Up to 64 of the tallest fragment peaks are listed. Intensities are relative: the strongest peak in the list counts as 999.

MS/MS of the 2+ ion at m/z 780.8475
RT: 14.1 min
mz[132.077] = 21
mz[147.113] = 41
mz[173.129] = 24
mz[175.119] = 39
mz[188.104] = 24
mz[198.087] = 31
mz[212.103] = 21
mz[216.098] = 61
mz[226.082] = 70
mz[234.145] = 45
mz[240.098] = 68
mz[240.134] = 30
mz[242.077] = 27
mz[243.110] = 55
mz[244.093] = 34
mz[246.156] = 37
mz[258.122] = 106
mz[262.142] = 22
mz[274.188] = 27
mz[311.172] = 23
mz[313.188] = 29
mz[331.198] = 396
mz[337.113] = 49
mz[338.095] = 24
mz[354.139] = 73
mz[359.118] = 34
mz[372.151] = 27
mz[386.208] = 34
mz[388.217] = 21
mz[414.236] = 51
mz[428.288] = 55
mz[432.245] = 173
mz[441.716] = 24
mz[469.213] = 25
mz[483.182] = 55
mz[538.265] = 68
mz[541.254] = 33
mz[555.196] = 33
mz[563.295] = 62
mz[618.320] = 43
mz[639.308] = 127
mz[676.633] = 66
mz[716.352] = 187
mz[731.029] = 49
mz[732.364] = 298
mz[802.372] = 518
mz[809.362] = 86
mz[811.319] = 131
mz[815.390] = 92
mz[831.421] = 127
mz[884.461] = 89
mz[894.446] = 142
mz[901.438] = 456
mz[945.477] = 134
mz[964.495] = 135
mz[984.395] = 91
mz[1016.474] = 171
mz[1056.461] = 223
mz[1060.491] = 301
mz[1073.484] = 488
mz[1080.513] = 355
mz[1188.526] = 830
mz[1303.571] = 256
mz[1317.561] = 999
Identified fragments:
y1 +K	147.113
y2 +S	234.145
y3 +P	331.198
y4 +T	432.245
y5 +W	618.320
y6 +N	732.364
y7 +V	831.421
y8 +N	945.477
y9 +D	1060.491
y11 +NE	1303.571
b3 +EQN	372.151
y3-H2O	313.188
y4-H2O	414.236
b2-H2O	240.098
b3-H2O	354.139
b4-H2O	483.182
b7-H2O	811.319
internal NED	359.118
First choice: EQNEDNVNWTPSK
Posterior probability: 0.99
Lower-ranked matches: none
Elemental formula: C65H97N19O26; Calculated monoisotopic mass: 1559.6852 Da; Protein: Deoxyhypusine synthase (PPAR00522_LOCUS16454, A0A7S0VGR4); Position in protein: 126-138; Measured neutral mass: 1559.680 Da

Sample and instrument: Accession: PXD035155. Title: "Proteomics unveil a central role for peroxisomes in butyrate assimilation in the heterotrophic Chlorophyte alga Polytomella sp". Material from Polytomella sp. SAG 198.80 was analysed. Conditions of this sample: strain: SAG 198.80; material: cells; medium: HAP medium with acetate (1 gC/L); time: exponential growth phase. Digested with trypsin. Acquisition was done on Q Exactive HF.